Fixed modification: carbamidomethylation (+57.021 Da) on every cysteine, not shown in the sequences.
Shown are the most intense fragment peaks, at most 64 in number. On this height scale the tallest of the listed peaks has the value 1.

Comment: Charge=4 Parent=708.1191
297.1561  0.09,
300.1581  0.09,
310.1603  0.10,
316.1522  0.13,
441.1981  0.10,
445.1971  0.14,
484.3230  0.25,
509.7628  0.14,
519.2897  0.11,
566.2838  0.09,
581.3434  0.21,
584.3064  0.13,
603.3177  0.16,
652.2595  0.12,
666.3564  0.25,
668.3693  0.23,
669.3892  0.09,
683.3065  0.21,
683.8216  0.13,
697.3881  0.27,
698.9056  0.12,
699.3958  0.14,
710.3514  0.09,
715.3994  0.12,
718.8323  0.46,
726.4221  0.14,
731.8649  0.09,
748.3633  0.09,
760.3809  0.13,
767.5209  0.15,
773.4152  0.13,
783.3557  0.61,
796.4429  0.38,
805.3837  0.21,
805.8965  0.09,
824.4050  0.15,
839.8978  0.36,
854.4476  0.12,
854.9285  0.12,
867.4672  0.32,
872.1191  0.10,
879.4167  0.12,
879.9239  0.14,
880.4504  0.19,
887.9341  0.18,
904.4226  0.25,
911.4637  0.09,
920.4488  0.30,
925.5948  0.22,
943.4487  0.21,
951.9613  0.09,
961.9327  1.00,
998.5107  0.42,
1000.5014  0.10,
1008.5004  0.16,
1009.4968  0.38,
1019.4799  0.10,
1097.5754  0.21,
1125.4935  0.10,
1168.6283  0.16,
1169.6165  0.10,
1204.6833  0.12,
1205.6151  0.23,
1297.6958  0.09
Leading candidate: AATASTVLVLQQSDFEAVMAQSPSLHK (90%)
Calculated mass: 2828.4378 Da
Error: +3.3 ppm
Bonds covered: 11 of 26
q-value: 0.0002
Protein's organism: Myxococcus xanthus
Stretches of unproven order: A1-L8, Q12-E16, P23-K27
Peaks accounted for:
581.3434	y5
668.3693	y6
796.4429	y7
867.4672	y8
998.5107	y9
1097.5754	y10
1168.6283	y11
887.9341	y16(2+)
951.9613	y17(2+)
1008.5004	y18(2+)
715.3994	b8
879.4167	y16-NH3(2+)
943.4487	y17-NH3(2+)
1205.6151	y22-H2O(2+)
297.1561	b4-H2O
584.3064	b7-H2O
697.3881	b8-H2O
300.1581	EAV internal
879.9239	y16-NH3(2+) iso1

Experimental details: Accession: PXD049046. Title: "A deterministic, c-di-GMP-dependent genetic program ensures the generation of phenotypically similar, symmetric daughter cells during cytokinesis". The sample under study is from Myxococcus xanthus. Recorded for this sample: material: cells; treatment: biotin 100 µM and cephalexin 35 µg/ml; time: 4 h; medium: 1% CTT liquid medium; extract: streptavidin enrichment of biotinylated proteins, on-bead tryptic digest. Digestion of the proteins employed trypsin. The fragmentation method was HCD, and the measurements were made on Orbitrap Exploris 480.